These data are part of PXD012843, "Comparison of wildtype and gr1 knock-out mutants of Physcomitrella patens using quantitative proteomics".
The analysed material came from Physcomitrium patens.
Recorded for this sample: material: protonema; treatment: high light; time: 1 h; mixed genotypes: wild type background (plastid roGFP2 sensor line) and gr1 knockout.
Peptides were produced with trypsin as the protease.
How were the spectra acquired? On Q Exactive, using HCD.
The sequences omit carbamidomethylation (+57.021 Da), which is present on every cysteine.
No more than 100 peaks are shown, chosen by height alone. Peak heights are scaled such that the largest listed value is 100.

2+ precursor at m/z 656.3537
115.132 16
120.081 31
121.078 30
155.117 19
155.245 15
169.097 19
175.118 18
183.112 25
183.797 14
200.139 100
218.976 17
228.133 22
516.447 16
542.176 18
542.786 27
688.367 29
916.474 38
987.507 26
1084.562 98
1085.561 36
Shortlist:
#1 NLPADLVDLADR, 0.90
Mods: none | Molecular formula: C56H94N16O20 | Matched intensity: 67% | Stretches of unproven order: N1-L2, D5-L6, V7-D11
Assigned peaks: y1 = 175.118 | y6 = 688.367 | y8 = 916.474 | y9 = 987.507 | y10 = 1084.562 | y10²⁺ = 542.786 | b2 = 228.133 | a2 = 200.139 | int(PA) = 169.097 | y10 iso1 = 1085.561